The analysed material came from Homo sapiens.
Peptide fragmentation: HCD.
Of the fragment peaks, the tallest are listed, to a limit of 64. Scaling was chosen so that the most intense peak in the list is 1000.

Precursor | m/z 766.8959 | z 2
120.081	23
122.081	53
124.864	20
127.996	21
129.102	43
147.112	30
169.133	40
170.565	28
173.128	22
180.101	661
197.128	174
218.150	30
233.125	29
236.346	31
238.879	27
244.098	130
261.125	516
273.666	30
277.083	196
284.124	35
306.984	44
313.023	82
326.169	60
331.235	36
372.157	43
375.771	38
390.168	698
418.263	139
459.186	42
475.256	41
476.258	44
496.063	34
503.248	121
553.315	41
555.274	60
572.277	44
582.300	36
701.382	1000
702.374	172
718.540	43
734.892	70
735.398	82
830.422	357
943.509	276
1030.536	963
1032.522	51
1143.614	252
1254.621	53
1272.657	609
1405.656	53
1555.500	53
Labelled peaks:
147.112,y1
218.150,y2
331.235,y3
418.263,y4
701.382,y7
830.422,y8
943.509,y9
1030.536,y10
1143.614,y11
1272.657,y12
261.125,b2
390.168,b3
503.248,b4
129.102,y1-H2O
197.128,b2-CH4SO
326.169,b3-CH4SO
372.157,b3-H2O
572.277,b5-H2O
475.256,a4
734.892,parent-CH4SO++
277.083,int(M[+15.9949]E)
284.124,int(PAD)
555.274,int(PADSLA)
735.398,parent-CH4SO++ 13C
Candidate: LM[+15.9949]ELSLEPADSLAK (0.99)
Formula: C66H113N15O24S | Calculated monoisotopic mass: 1531.7804 Da | Precursor error: -2.0 ppm | Explained intensity: 76% | Bond coverage: 10 of 13 | Protein: Transmembrane protein 72 (TMEM72, A0PK05) | Stretches of unproven order: L1-M2, P8-D10